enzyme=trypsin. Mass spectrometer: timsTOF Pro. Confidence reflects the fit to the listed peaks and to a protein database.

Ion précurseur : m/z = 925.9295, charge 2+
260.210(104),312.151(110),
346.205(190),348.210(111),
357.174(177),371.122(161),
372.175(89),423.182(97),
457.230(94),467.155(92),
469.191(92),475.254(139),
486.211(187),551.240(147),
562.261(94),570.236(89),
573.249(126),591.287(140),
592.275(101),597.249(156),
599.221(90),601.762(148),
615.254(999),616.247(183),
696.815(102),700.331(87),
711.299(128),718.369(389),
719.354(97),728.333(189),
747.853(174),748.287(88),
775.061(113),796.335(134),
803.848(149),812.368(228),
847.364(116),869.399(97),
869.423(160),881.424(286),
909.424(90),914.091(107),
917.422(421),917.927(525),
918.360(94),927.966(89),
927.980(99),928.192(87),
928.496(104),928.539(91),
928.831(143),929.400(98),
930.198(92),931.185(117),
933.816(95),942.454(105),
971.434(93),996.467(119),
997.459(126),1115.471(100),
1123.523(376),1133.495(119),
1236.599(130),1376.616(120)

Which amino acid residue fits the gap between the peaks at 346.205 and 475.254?
The interval measures 129.049 and matches glutamate (E), residue mass 129.043.

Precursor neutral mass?
Applying (m/z − 1.00728) × 2 yields 1849.844 Da.

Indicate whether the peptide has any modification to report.
None to report.

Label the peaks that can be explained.
346.205 is y3; 357.174 is b3; 372.175 is int(LEE); 457.230 is y4-H2O; 469.191 is b4-NH3; 475.254 is y4; 486.211 is b4; 562.261 is y9^2; 573.249 is y5-NH3; 597.249 is b5-H2O; 615.254 is b5; 711.299 is b6-NH3; 718.369 is y6; 728.333 is b6; 747.853 is y12^2; 803.848 is y13-NH3^2; 812.368 is y13^2; 881.424 is y7; 917.422 is precursor-NH3^2; 917.927 is precursor-NH3^2 M+1; 1115.471 is b9-H2O; 1123.523 is y9; 1133.495 is b9; 1236.599 is y10; 1376.616 is b11

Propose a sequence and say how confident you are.
1. NLEEEIQNYKDEAQK (prob. 99%)